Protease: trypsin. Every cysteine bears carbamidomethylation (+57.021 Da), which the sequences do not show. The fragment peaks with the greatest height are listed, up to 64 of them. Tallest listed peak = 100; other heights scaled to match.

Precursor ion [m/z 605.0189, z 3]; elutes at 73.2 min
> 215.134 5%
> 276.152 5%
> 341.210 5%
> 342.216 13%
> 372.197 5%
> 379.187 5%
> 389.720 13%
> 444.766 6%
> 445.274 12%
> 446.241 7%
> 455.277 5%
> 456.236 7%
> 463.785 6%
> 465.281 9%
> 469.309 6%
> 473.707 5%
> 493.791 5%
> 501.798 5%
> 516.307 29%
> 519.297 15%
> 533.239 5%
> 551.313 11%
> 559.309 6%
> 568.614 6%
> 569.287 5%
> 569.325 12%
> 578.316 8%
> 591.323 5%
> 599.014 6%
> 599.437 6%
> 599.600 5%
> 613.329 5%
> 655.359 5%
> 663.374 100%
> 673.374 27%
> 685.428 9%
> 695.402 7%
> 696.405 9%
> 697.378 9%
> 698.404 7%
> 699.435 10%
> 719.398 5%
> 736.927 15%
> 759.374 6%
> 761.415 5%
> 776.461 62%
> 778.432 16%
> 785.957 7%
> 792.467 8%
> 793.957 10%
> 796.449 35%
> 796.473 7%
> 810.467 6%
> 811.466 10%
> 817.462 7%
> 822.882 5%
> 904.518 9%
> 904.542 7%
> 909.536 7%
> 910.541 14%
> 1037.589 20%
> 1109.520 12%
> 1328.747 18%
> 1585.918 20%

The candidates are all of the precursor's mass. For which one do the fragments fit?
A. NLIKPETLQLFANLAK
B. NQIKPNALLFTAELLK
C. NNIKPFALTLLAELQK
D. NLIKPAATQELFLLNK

A fits best. Counting the matched b and y ions gives 13 for A, 0 for B, 0 for C and 3 for D.

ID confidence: 0.99
Peak annotations: 445.274 y4; 516.307 y5; 663.374 y6; 776.461 y7; 904.518 y8; 736.927 y13^2; 1585.918 y14; 469.309 b4; 695.402 b6; 796.449 b7; 909.536 b8; 1037.589 b9; 519.297 b9^2; 551.313 y10-NH3^2; 778.432 b7-H2O; 389.720 b7-H2O^2; 599.014 p-H2O^3; 569.287 internal PETLQ